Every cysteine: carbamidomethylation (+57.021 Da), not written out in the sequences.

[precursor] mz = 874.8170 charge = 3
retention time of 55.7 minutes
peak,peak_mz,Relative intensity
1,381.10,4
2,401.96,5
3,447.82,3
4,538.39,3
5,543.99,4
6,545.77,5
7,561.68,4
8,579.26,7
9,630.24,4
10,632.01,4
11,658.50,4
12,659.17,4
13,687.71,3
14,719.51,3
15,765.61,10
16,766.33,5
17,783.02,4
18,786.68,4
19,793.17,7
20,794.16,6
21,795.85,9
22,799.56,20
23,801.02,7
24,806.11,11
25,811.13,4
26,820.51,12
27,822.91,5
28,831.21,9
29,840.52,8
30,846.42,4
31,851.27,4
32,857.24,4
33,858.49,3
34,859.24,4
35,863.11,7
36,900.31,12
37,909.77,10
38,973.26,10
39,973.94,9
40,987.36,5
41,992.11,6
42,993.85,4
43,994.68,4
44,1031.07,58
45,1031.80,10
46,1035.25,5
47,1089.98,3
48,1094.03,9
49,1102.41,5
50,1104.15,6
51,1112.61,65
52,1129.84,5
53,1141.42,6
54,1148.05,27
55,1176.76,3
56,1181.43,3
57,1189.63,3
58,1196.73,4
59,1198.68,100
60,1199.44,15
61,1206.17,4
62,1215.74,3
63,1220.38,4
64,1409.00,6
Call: LITAYDQPALGAVYKLVSIADESGK
Estimated confidence: 90%
Could also be: none close
Precursor error: +12.9 ppm | Explained intensity: 51% | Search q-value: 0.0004 | From protein: Nicotinate phosphoribosyltransferase (C8U37_106171, A0A2T5IMK1) | Taxon: Trichococcus patagoniensis | Precursor neutral mass: 2621.429 Da | Residues the ladder does not order: P8-V17, I19-K25
Ions assigned: {"719.51": "y7+", "806.11": "y8+", "909.77": "y18++", "973.94": "y19++", "1031.07": "y20++", "1112.61": "y21++", "1148.05": "y22++", "1198.68": "y23++", "799.56": "y23+++", "831.21": "y24-H2O+++"}

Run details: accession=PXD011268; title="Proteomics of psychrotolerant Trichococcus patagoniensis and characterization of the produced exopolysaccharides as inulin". The sample is from Trichococcus patagoniensis. Recorded for this sample: strain: DSM 18806T; material: cells; treatment: growth at 0 °C; extract: French press lysate, in-gel tryptic digest; fraction: gel slice b. Digested with trypsin. Setup: LTQ Orbitrap, CID. Fragment masses are of low resolution, good to about 0.5 m/z.